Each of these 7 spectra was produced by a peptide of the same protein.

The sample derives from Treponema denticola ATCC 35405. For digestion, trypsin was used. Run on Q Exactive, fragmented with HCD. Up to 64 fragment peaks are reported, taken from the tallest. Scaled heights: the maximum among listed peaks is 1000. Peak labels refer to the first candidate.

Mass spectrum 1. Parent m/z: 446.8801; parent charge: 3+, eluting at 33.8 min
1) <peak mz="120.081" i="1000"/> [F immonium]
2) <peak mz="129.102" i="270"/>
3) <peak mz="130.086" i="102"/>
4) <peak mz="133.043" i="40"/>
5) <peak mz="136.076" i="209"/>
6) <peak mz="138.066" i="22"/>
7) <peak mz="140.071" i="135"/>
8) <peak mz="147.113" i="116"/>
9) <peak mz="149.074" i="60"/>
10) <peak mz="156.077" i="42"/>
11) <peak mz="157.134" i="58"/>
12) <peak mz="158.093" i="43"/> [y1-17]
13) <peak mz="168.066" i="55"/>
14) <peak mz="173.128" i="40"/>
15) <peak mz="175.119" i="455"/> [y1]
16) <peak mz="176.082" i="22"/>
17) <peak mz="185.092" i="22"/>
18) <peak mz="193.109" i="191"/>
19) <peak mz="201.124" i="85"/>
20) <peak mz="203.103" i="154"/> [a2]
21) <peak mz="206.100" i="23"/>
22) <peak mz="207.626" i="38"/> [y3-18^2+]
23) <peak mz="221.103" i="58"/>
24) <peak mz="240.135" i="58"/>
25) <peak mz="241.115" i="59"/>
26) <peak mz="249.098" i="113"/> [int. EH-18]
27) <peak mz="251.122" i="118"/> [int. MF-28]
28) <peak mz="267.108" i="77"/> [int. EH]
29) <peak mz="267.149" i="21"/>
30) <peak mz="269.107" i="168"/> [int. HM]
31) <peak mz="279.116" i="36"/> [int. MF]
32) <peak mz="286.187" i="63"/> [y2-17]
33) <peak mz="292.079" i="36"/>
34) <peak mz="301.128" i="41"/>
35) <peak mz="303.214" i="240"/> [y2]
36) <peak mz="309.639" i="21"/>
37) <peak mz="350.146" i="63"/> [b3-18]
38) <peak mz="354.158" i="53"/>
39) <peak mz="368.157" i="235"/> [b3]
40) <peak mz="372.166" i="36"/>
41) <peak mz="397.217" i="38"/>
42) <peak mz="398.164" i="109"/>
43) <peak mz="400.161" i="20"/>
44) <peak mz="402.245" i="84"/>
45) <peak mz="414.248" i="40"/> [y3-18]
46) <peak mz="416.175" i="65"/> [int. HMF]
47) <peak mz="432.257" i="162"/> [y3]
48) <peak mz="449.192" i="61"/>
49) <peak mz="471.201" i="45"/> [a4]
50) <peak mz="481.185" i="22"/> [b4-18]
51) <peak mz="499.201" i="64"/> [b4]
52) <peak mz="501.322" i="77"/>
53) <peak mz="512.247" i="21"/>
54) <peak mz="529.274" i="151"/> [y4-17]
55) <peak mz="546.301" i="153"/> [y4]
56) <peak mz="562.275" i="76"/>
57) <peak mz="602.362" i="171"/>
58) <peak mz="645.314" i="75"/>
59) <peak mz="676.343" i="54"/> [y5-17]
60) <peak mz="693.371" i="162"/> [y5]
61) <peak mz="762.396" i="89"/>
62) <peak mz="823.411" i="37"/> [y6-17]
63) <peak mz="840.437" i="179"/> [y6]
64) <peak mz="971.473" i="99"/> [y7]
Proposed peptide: TEHMFFNEKR
Confidence: 99%

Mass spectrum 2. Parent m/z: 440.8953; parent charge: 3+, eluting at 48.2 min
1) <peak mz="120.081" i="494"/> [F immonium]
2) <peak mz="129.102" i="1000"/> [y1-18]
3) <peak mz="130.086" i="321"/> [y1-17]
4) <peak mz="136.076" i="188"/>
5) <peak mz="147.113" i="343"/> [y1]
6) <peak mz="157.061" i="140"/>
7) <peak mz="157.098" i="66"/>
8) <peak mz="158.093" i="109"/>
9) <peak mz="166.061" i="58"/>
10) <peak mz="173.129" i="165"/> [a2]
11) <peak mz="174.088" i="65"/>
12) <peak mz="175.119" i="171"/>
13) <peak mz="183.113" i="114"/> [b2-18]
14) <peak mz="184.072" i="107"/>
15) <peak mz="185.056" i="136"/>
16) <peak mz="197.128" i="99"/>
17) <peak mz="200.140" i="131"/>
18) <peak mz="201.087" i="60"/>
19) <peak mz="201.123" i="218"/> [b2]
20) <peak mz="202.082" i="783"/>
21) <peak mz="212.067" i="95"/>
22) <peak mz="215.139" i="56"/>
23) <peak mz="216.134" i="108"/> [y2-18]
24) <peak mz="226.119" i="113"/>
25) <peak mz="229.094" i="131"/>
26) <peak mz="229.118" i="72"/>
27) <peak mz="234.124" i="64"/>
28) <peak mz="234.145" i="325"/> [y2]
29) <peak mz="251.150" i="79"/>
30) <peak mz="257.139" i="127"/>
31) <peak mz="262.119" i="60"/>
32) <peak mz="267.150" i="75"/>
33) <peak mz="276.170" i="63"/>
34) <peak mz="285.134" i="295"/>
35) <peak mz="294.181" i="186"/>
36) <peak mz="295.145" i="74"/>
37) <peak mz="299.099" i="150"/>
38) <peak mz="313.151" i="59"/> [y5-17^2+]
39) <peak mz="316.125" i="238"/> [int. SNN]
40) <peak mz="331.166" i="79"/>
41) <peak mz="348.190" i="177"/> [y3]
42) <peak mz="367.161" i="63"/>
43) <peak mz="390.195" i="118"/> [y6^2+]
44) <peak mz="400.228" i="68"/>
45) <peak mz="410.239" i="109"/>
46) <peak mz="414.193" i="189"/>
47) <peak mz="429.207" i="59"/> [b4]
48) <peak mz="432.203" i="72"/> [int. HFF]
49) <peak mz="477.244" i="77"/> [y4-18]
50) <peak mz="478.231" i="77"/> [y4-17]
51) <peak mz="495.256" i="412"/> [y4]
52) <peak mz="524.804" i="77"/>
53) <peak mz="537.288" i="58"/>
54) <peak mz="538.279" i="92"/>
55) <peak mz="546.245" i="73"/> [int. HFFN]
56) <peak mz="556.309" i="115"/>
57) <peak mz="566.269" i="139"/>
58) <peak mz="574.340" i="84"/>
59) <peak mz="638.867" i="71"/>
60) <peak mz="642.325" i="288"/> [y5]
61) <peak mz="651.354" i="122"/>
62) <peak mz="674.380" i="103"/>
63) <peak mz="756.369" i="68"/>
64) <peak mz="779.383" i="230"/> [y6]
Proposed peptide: ISNNIHFFNSK
Confidence: 99%

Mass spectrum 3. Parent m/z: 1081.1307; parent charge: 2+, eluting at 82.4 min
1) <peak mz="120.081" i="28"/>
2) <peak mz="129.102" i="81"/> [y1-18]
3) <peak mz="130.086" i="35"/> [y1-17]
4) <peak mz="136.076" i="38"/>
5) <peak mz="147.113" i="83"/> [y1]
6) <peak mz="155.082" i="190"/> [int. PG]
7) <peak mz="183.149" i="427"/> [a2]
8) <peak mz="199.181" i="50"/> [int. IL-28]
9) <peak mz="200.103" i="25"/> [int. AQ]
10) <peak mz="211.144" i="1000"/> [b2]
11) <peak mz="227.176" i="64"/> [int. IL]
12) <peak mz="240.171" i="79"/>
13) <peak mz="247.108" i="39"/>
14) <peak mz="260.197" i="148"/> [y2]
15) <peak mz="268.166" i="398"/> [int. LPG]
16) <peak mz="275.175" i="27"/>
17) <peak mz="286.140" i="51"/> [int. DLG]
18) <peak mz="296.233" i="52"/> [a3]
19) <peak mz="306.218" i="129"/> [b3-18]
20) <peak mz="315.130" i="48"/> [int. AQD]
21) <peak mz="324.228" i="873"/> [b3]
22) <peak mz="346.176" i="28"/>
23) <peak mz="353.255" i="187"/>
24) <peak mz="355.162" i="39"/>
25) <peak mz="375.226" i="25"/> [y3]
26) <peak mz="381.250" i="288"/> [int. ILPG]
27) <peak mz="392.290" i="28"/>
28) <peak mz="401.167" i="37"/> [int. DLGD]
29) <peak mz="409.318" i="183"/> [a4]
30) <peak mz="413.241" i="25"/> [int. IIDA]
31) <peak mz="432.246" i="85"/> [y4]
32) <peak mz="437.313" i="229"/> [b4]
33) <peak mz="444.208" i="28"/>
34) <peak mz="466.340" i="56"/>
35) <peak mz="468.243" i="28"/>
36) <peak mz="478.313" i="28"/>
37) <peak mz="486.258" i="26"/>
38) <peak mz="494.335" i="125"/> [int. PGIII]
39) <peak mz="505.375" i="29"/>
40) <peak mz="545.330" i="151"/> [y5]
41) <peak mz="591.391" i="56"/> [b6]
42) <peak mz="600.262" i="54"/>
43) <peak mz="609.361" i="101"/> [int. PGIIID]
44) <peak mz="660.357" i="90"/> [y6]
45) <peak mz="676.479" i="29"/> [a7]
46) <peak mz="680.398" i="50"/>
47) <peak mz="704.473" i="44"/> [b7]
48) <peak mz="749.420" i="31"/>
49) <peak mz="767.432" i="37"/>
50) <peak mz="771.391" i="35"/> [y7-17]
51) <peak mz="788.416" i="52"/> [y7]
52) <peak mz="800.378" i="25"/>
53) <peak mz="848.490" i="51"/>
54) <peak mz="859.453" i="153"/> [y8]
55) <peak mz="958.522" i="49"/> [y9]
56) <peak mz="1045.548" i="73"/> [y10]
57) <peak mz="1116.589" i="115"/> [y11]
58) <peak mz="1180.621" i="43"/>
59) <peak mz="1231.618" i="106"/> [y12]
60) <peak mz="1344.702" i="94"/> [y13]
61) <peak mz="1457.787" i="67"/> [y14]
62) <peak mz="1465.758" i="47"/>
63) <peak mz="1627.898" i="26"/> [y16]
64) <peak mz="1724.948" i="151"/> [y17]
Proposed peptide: LPILPGIIIDASVAQDLGDIK
Confidence: 99%

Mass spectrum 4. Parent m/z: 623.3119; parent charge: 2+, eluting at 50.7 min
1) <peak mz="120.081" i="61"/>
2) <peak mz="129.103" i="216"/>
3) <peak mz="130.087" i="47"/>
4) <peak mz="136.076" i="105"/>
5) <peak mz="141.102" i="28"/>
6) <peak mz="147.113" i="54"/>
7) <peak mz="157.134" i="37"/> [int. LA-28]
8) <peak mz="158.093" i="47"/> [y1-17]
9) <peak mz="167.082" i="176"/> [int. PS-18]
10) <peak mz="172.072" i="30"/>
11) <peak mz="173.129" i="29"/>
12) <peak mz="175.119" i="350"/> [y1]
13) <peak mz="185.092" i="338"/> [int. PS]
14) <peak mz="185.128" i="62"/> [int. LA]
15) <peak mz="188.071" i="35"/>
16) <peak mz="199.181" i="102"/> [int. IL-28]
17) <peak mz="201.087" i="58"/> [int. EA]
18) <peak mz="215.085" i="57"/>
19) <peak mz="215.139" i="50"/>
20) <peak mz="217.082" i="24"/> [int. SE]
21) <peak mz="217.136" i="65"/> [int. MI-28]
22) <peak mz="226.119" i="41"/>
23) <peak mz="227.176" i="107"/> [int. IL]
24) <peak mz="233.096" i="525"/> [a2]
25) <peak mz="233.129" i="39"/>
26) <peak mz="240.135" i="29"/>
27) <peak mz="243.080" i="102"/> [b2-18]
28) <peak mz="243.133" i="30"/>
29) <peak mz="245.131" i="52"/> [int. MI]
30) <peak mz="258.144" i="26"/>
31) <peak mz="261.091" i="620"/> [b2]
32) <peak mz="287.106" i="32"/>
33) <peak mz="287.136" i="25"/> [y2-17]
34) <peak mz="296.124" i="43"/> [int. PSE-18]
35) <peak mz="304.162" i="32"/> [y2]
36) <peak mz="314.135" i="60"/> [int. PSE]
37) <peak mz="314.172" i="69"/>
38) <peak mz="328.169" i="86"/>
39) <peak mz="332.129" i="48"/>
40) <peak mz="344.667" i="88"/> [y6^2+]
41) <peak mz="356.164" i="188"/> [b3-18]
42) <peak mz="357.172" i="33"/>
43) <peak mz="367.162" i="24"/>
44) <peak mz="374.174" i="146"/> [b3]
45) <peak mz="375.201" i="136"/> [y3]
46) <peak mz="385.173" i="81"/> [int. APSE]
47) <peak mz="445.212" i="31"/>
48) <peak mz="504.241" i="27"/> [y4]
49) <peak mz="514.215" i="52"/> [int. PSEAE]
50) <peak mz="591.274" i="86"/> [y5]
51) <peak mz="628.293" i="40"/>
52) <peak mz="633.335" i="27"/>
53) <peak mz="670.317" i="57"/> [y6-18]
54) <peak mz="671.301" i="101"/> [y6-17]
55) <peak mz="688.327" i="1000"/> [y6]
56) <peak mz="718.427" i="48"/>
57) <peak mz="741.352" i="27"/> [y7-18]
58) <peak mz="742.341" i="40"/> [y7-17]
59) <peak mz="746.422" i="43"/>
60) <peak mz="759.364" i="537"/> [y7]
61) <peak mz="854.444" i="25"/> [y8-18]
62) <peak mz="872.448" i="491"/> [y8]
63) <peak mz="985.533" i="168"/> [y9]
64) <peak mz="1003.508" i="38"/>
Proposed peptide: EMILAPSEAER
Confidence: 99%

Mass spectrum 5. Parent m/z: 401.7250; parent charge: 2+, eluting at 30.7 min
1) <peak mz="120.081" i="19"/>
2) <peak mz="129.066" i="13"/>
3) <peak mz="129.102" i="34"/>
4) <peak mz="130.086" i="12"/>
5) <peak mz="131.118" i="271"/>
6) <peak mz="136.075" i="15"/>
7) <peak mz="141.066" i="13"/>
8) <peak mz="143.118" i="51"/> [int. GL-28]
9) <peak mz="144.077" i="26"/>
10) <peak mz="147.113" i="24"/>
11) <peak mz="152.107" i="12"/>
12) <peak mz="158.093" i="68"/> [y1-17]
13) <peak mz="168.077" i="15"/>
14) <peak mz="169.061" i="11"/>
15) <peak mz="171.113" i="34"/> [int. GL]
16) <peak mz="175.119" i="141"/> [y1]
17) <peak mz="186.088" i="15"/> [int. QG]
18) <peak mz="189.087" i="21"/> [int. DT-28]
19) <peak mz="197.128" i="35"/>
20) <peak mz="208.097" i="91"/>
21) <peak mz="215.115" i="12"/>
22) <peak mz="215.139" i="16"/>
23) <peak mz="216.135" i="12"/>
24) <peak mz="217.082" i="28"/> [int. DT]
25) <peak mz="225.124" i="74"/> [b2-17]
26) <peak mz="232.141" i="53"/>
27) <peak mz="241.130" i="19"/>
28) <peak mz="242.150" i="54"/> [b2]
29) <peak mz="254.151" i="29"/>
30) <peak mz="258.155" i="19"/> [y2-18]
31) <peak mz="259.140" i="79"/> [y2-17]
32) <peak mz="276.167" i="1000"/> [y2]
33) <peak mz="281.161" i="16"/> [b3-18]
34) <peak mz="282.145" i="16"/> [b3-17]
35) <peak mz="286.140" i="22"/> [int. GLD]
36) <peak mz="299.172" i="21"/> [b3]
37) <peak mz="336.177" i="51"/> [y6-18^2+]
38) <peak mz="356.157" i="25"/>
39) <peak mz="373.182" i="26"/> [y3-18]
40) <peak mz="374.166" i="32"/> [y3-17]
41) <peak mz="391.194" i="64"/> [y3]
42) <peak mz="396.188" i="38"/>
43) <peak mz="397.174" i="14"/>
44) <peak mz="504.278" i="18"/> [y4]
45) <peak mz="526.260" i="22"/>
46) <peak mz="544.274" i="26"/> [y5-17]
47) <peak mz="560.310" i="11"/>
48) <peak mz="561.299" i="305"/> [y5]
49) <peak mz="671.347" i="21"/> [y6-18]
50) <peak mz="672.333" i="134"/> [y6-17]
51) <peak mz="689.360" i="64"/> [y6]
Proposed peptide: LQGLDTR
Confidence: 99%

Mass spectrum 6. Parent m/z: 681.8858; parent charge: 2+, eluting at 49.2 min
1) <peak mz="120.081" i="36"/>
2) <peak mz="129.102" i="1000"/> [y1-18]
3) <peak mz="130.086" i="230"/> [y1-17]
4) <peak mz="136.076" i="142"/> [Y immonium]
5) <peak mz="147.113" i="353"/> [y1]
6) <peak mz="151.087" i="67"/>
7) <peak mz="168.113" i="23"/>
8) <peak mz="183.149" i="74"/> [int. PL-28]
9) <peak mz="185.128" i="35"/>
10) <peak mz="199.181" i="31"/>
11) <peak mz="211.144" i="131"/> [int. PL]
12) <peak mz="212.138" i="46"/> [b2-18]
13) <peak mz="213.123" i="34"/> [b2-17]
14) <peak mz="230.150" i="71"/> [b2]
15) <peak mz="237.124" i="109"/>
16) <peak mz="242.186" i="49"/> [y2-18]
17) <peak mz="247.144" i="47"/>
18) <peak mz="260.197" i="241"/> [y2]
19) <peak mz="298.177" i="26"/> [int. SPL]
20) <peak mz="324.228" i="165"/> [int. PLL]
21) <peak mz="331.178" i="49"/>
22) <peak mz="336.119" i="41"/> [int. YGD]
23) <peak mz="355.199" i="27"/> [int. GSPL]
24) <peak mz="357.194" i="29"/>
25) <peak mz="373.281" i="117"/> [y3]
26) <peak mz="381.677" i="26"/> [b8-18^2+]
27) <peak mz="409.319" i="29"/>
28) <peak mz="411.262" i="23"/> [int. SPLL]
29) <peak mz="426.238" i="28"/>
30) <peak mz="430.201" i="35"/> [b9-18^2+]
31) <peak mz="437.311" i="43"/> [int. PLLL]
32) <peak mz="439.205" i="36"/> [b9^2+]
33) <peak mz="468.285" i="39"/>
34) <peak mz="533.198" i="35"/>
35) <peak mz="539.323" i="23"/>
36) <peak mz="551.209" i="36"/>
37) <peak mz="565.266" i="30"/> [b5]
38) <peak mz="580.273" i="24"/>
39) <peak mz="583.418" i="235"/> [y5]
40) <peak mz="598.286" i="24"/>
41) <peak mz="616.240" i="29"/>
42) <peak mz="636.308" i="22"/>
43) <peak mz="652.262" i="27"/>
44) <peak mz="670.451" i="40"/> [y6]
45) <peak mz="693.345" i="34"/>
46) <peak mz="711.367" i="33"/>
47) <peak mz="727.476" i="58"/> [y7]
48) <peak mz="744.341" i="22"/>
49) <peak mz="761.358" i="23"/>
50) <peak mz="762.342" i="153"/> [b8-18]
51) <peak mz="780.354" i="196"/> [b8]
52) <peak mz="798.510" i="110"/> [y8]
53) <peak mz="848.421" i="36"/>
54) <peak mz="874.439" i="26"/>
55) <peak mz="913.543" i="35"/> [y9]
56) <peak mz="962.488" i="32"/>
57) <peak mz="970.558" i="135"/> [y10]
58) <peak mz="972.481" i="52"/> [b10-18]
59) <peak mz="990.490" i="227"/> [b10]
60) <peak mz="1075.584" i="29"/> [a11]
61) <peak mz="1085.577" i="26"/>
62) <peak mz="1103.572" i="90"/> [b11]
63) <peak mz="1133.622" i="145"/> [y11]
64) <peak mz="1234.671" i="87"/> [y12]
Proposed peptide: KTYGDAGSPLLLK
Confidence: 99%

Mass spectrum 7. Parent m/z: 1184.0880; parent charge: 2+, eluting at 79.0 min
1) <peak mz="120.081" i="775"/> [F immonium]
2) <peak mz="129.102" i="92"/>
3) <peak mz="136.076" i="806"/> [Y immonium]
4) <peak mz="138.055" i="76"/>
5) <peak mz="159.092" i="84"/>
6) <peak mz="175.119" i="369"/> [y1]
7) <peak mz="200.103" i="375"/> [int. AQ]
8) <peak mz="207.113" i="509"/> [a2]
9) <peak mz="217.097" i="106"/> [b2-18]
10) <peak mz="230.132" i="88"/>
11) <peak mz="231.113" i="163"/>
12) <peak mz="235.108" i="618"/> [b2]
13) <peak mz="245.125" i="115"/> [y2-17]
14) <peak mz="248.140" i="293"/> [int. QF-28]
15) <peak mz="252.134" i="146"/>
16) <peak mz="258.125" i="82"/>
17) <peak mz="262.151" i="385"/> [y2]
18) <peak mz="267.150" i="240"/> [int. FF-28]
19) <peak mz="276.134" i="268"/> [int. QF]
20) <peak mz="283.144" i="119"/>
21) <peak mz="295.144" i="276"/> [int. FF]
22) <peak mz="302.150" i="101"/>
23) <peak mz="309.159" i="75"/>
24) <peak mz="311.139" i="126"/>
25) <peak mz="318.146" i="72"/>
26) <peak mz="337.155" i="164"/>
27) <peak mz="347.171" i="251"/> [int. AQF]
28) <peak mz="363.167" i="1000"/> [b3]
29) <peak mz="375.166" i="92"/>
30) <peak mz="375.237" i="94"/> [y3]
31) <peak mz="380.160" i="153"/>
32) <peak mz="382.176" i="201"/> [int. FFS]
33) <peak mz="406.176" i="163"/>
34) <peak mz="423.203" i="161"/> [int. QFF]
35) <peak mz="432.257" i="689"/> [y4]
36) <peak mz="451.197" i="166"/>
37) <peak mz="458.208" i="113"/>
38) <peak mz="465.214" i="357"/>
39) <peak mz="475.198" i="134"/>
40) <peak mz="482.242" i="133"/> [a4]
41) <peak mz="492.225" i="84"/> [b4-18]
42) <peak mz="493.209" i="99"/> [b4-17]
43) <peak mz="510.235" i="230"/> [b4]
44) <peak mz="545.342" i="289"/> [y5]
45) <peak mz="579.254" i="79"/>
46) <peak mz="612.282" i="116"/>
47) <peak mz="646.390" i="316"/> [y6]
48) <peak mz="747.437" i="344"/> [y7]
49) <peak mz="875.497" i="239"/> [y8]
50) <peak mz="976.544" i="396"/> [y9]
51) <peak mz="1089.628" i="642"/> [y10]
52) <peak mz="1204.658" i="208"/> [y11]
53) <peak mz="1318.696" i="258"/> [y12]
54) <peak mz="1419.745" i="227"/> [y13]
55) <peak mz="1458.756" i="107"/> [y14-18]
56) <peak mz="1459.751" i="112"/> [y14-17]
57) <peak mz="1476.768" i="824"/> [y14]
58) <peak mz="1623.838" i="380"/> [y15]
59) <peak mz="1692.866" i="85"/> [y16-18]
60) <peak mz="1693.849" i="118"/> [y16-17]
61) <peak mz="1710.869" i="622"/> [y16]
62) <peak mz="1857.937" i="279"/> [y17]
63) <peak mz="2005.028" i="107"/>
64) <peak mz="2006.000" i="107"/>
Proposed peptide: YAQFFSFGTNDLTQTTLGLSR
Confidence: 99%

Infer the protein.
Pyruvate, phosphate dikinase (TDE_0844, Q73PF5).

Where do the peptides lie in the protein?
ISNNIHFFNSK (3-13), LPILPGIIIDASVAQDLGDIK (40-60), KTYGDAGSPLLLK (78-90), LQGLDTR (404-410), TEHMFFNEKR (551-560), EMILAPSEAER (566-576), YAQFFSFGTNDLTQTTLGLSR (763-783).

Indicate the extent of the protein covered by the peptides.
Sequence coverage: 94/935 residues, 10%.